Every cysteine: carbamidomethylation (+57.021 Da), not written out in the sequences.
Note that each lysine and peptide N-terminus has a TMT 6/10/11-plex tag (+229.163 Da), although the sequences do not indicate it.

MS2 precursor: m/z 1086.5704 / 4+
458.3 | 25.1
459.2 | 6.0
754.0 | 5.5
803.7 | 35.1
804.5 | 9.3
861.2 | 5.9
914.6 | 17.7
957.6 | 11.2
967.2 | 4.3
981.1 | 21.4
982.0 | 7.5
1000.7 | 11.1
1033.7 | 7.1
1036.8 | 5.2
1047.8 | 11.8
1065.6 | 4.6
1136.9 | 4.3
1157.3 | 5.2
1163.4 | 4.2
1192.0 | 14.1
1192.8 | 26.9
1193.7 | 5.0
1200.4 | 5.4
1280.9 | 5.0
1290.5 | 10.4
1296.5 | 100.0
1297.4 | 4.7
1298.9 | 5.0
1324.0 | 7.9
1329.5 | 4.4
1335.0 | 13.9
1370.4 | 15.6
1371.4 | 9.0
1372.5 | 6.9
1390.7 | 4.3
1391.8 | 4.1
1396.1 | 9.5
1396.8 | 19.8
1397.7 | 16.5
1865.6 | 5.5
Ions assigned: [(754.0, "y9^2"), (803.7, "y10^2 +V"), (861.2, "y11^2 +D"), (1036.8, "y14^2 +TYS"), (1192.0, "y17^2 +PDV"), (914.6, "y18^3 +K"), (957.6, "y19^3 +E"), (1163.4, "y24^3"), (458.3, "b2 +ID"), (981.1, "b13^2"), (1136.9, "b16^2 +PDV"), (459.2, "b2 M+1")]
ID: IDPTVTMMQVEEKPDVTYSDVGGCKEQIEK
Assignment confidence: 90%
Also possible: none
PTMs: only the fixed ones; Calculated monoisotopic mass: 4342.2558 Da; Backbone bonds with an ion: 9 of 29; Taxon: Homo sapiens; Observed mass: 4342.252 Da; Residues the ladder does not order: I1-D2, P3-T6, M7-E11, P14-V16, T17-S19, G22-K30

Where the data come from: Species of origin: Homo sapiens. Recorded for this sample: fraction: 5. Digestion: trypsin. Measured on Orbitrap Fusion Lumos (CID). Expect fragment mass errors of up to 0.5 m/z.